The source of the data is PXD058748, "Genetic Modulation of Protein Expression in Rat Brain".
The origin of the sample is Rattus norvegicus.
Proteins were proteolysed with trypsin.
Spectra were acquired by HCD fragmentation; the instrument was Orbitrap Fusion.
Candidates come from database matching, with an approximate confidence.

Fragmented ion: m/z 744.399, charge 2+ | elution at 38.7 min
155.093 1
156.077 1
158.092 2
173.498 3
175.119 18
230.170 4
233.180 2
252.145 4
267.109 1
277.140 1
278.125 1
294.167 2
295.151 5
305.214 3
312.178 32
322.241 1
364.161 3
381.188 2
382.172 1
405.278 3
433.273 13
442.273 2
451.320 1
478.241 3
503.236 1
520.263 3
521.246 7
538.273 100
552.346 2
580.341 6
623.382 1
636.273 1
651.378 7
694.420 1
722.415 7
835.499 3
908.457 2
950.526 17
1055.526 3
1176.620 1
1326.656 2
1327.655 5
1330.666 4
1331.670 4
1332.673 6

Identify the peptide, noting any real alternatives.
1. [TMTpro]-QFAALDPEHR, probability 99%

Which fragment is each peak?
158.092 -> y1-NH3 | 175.119 -> y1 | 267.109 -> internal EH | 294.167 -> y2-H2O | 295.151 -> y2-NH3 | 305.214 -> intact tag | 312.178 -> y2 | 364.161 -> internal PEH | 405.278 -> a1 | 433.273 -> b1 | 520.263 -> y4-H2O | 521.246 -> y4-NH3 | 538.273 -> y4 | 552.346 -> a2 | 580.341 -> b2 | 623.382 -> a3 | 636.273 -> y5-NH3 | 651.378 -> b3 | 694.420 -> a4 | 722.415 -> b4 | 835.499 -> b5 | 908.457 -> y8 | 950.526 -> b6 | 1055.526 -> y9 | 1176.620 -> b8

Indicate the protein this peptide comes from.
PHD finger protein 24 (Phf24, A0A8I6GMB9), residues 251 to 260.

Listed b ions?
b1, b2, b3, b4, b5, b6 and b8.